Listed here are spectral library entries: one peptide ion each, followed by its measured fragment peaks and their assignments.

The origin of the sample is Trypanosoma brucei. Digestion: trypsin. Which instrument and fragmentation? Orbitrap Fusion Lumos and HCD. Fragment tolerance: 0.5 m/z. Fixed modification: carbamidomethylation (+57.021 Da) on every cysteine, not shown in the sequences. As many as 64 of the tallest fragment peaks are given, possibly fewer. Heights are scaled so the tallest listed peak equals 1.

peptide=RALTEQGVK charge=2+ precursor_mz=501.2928
[101.13,0.12]
[102.11,0.07]
[110.12,0.09]
[129.11,0.61] [a1]
[130.08,0.50]
[131.09,0.10]
[147.07,0.72] [y1]
[149.04,0.10]
[157.04,0.10]
[158.07,0.07]
[175.15,0.20]
[185.18,0.23]
[213.14,0.12]
[226.11,0.07]
[246.16,0.15] [y2]
[277.21,0.12]
[286.23,0.07]
[294.60,0.06]
[303.18,0.21] [y3]
[341.33,0.16]
[347.14,0.08]
[350.28,0.12]
[369.41,0.07]
[371.12,0.07]
[378.85,0.21] [b7^2+ or y7-18^2+]
[401.68,0.08]
[413.28,0.08] [y4-18]
[414.39,0.20]
[415.28,0.07]
[423.26,0.15] [y8^2+]
[424.28,0.08]
[429.36,0.13]
[431.42,0.12]
[442.33,0.14] [b4]
[468.93,0.07]
[471.74,0.09]
[476.23,0.07]
[483.30,0.16]
[484.26,0.15]
[492.65,0.36] [precursor-18^2+]
[493.35,0.17]
[543.35,0.11] [a5 or y5-17]
[571.34,0.45] [b5]
[572.38,0.12] [b5 isotope]
[588.38,0.08]
[661.33,0.22] [y6]
[671.39,0.10] [a6]
[699.37,0.17] [b6]
[700.40,0.10] [b6 isotope]
[728.45,0.15] [a7]
[729.39,0.08]
[739.45,0.15] [b7-17]
[748.48,0.10]
[756.47,1.00] [b7]
[757.42,0.44] [b7 isotope]
[772.33,0.07]
[790.41,0.34]
[810.45,0.07]
[827.55,0.64]
[828.54,0.33]
[845.50,0.12] [y8]
[855.56,0.41] [b8]
[856.56,0.19] [b8 isotope]
[873.60,0.07]
Certainty: 99%

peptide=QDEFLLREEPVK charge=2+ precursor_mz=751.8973
[129.13,0.98] [y1-18]
[130.16,0.92]
[131.11,0.70]
[136.06,0.44]
[147.13,0.95] [y1]
[149.04,0.48]
[158.08,0.31]
[159.11,0.42]
[167.11,0.29]
[169.08,0.53]
[175.12,0.55]
[187.12,0.31]
[197.12,0.27]
[205.11,0.29]
[223.15,0.36]
[226.15,0.35] [b2-18]
[227.14,0.34]
[235.22,0.34]
[244.12,0.49] [b2]
[246.24,0.40] [y2]
[251.15,0.36]
[252.14,0.31]
[343.23,0.74] [y3]
[355.19,0.30] [b3-18]
[356.14,0.29]
[373.16,0.45] [b3]
[380.21,0.28]
[410.20,0.32]
[503.24,0.42] [b4-17]
[560.29,0.43]
[571.58,0.36]
[613.31,0.27]
[616.34,0.43]
[620.52,0.42]
[630.38,0.35] [y10^2+]
[633.25,0.28] [b5]
[655.43,0.42]
[656.34,0.31]
[659.34,0.27]
[688.31,0.28] [y11^2+]
[694.67,0.28]
[716.39,0.35]
[733.41,0.46]
[734.37,0.80]
[742.69,0.32] [precursor-18^2+]
[743.52,1.00]
[870.56,0.42] [y7]
[983.65,0.46] [y8]
[1115.66,0.31]
[1130.69,0.40] [y9]
[1131.80,0.34] [y9 isotope]
[1132.69,0.47]
[1143.62,0.58]
[1144.61,0.35]
[1160.68,0.69] [b9]
[1161.65,0.34] [b9 isotope]
[1251.73,0.62]
[1259.82,0.28] [y10]
[1310.61,0.27]
[1311.66,0.47]
[1328.78,0.42]
[1329.84,0.28]
[1356.79,0.33] [b11]
[1374.80,0.32] [y11]
Certainty: 99%

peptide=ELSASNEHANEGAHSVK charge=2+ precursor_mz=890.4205
[147.10,0.08] [y1]
[215.14,0.20] [a2]
[225.13,0.08] [b2-18]
[243.12,0.13] [b2]
[246.21,0.09] [y2]
[303.20,0.08]
[312.15,0.13] [b3-18]
[330.19,0.08] [b3]
[333.23,0.26] [y3]
[383.18,0.10] [b4-18]
[452.28,0.09] [y4-18]
[470.35,0.22] [y4]
[525.47,0.07] [y10^2+]
[580.40,0.07] [y6-18]
[581.23,0.07]
[598.42,0.17] [y6]
[637.81,0.06] [y12-18^2+]
[646.97,0.13] [y12^2+ or b13-18^2+]
[690.57,0.20] [y13^2+]
[696.46,0.07]
[710.54,0.09]
[713.40,0.07] [b7-18]
[715.58,0.10]
[724.52,0.15] [b14^2+]
[726.03,0.18] [y14^2+]
[727.49,0.09] [y7]
[745.14,0.10]
[749.82,0.11]
[750.51,0.13]
[759.05,0.32] [b15-18^2+]
[760.53,0.14] [y15-18^2+]
[768.06,0.21] [b15^2+]
[769.62,0.45] [y15^2+]
[799.74,0.09]
[808.67,0.20]
[817.37,0.07]
[818.00,0.07]
[823.37,0.08] [y8-18]
[826.27,0.16] [y16^2+]
[840.41,0.07] [a8]
[841.50,0.23] [y8]
[850.46,0.09] [b8-18]
[864.52,0.06]
[868.42,0.13] [b8]
[872.73,0.38]
[873.50,0.17]
[881.71,1.00] [precursor-18^2+]
[882.58,0.17]
[894.52,0.07] [y9-18]
[912.52,0.32] [y9]
[913.54,0.13] [y9 isotope]
[939.46,0.10] [b9]
[1049.58,0.37] [y10]
[1050.55,0.15] [y10 isotope]
[1178.61,0.13] [y11]
[1182.63,0.08] [b11]
[1292.72,0.21] [y12]
[1293.68,0.17] [y12 isotope]
[1310.66,0.19] [b13]
[1311.63,0.10] [b13 isotope]
[1379.72,0.18] [y13]
[1380.74,0.10] [y13 isotope]
[1447.75,0.09] [b14]
[1537.81,0.11] [y15]
Certainty: 99%

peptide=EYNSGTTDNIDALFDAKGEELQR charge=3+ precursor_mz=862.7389
[175.19,0.38] [y1]
[228.15,0.51]
[247.08,0.46]
[265.12,0.78] [a2]
[275.06,0.25] [b2-18]
[284.14,0.22]
[293.10,0.23] [b2]
[331.19,0.32]
[389.17,0.33] [b3-18]
[447.26,0.27]
[545.25,0.23] [y4]
[560.26,0.23]
[597.00,0.34] [y10^2+ or b11-18^2+]
[625.34,0.32]
[633.39,0.25]
[646.30,0.28]
[653.28,0.22] [y11^2+]
[671.13,0.24]
[674.35,0.28] [y5]
[688.57,0.26]
[689.39,0.30]
[690.39,0.56]
[691.33,0.29]
[692.27,0.45]
[709.41,0.38]
[710.21,0.34]
[720.35,0.25]
[721.26,0.25]
[731.39,0.71] [y6]
[732.43,0.50]
[738.37,0.55]
[745.28,0.32]
[746.55,0.45] [y13^2+]
[756.28,0.26]
[772.37,0.26]
[777.39,1.00]
[778.45,0.47]
[803.54,0.28]
[844.51,0.38]
[845.40,0.54]
[854.20,0.27]
[859.68,0.38] [y7 or y15^2+]
[860.61,0.45]
[890.53,0.47]
[891.67,0.42]
[904.77,0.28]
[917.57,0.28] [y16^2+]
[930.54,0.45] [y8]
[937.18,0.75]
[937.98,0.22]
[968.70,0.56]
[1004.60,0.23]
[1018.66,0.36] [y18^2+]
[1019.59,0.29]
[1045.59,0.47] [y9]
[1046.69,0.41]
[1047.67,0.41]
[1090.81,0.35] [y20^2+]
[1147.87,0.28] [y21^2+]
[1192.63,0.55] [y10]
[1193.59,0.44] [y10 isotope]
[1305.75,0.34] [y11]
[1491.78,0.38] [y13]
[1492.83,0.31] [y13 isotope]
Certainty: 99%

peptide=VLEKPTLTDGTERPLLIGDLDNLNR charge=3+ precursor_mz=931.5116
[159.06,0.02]
[175.15,0.02] [y1]
[185.17,0.09] [a2]
[213.15,0.10] [b2]
[214.16,0.02]
[240.13,0.19]
[241.19,0.02]
[258.13,0.05]
[342.19,0.05] [b3]
[371.25,0.02]
[516.32,0.07] [y4]
[517.33,0.02] [y4 isotope]
[744.49,0.06] [y6]
[745.48,0.02] [y6 isotope]
[755.11,0.02] [y13^2+]
[775.50,0.04]
[777.21,0.02]
[781.46,0.02] [b7]
[812.45,0.03]
[813.36,0.02]
[818.12,0.11] [y22^3+]
[855.02,0.03]
[859.45,0.02] [y7]
[861.23,0.03]
[877.35,0.02]
[887.50,0.02]
[898.79,0.21] [y16^2+ or y24^3+]
[899.60,0.08]
[913.45,0.03]
[914.45,0.02]
[916.44,0.02] [y8]
[925.88,0.03]
[956.28,0.03] [y17^2+]
[987.31,0.02]
[997.76,0.02]
[1006.83,0.08] [y18^2+]
[1007.74,0.02]
[1025.21,0.02]
[1063.42,0.05] [y19^2+]
[1113.96,0.07] [y20^2+]
[1114.84,0.02]
[1131.14,0.02]
[1139.78,0.03]
[1140.59,0.02]
[1141.48,0.02]
[1153.41,0.07]
[1154.32,0.06]
[1162.44,1.00] [y21^2+]
[1163.33,0.40]
[1164.71,0.02]
[1179.41,0.03]
[1226.53,0.06] [y22^2+]
[1227.40,0.03]
[1256.87,0.02]
[1282.02,0.03]
[1282.90,0.02]
[1291.05,0.09] [y23^2+]
[1291.87,0.05]
[1331.60,0.02]
[1352.84,0.02] [y12]
[1579.90,0.03]
[1580.89,0.02]
[1808.03,0.02]
[1809.02,0.02]
Certainty: 99%